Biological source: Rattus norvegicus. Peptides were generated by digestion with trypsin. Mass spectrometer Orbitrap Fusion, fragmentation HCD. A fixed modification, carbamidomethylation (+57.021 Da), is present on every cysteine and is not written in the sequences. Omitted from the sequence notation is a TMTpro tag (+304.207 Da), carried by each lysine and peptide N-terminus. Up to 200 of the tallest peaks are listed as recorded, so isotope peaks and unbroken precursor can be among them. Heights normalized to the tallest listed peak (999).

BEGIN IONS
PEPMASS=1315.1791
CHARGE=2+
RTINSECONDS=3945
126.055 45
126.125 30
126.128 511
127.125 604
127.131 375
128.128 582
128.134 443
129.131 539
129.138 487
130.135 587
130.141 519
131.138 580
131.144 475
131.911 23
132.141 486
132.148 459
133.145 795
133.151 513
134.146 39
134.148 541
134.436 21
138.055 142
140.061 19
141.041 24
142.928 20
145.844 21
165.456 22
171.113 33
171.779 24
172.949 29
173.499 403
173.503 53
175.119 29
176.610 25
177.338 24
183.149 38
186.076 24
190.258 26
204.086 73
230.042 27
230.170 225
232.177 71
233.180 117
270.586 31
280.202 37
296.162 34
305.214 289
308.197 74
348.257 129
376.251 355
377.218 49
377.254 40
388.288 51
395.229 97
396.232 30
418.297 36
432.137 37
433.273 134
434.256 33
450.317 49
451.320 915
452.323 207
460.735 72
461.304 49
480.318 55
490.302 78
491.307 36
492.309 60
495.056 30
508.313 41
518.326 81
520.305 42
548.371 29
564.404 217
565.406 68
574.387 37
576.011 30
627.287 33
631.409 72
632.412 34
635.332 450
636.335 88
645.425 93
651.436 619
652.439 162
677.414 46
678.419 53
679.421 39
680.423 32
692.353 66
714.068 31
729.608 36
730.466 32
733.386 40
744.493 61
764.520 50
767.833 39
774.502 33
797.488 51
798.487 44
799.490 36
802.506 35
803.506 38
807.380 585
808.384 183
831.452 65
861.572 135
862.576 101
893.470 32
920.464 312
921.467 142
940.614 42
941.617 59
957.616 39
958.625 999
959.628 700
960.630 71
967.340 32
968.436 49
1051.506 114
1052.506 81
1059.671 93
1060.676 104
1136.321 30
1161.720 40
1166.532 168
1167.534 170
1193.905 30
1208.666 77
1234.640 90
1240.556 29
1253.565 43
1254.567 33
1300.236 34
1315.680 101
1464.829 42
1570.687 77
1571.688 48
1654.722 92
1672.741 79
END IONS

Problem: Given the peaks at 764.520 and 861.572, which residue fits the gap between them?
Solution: With a residue mass of 97.053, proline (P) matches the gap of 97.052.

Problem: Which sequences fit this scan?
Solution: AGSDGDIMDSSTETPPISIK
Confidence: near certain, 99%

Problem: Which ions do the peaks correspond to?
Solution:
mz,ion
126.125,reporter
126.128,reporter
127.125,reporter
127.131,reporter
128.128,reporter
128.134,reporter
129.131,reporter
129.138,reporter
130.135,reporter
130.141,reporter
131.138,reporter
131.144,reporter
132.141,reporter
132.148,reporter
133.145,reporter
133.151,reporter
134.146,reporter
134.148,reporter
296.162,internal TPP
305.214,tag ion
308.197,internal PPI
348.257,a1
376.251,b1
377.254,b1 isotope
395.229,internal PPIS
396.232,internal PPIS isotope
433.273,b2
451.320,y1
452.323,y1 isotope
492.309,a3
508.313,internal PPISI
520.305,b3
564.404,y2
565.406,y2 isotope
635.332,b4
636.335,b4 isotope
651.436,y3
652.439,y3 isotope
692.353,b5
764.520,y4
807.380,b6
808.384,b6 isotope
861.572,y5
862.576,y5 isotope
920.464,b7
921.467,b7 isotope
940.614,y6-H2O
958.625,y6
959.628,y6 isotope
960.630,y6 2nd isotope
1051.506,b8
1052.506,b8 isotope
1059.671,y7
1060.676,y7 isotope
1166.532,b9
1167.534,b9 isotope
1253.565,b10
1254.567,b10 isotope
1570.687,b13
1571.688,b13 isotope

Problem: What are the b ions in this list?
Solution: b1, b2, b3, b4, b5, b6, b7, b8, b9, b10 and b13.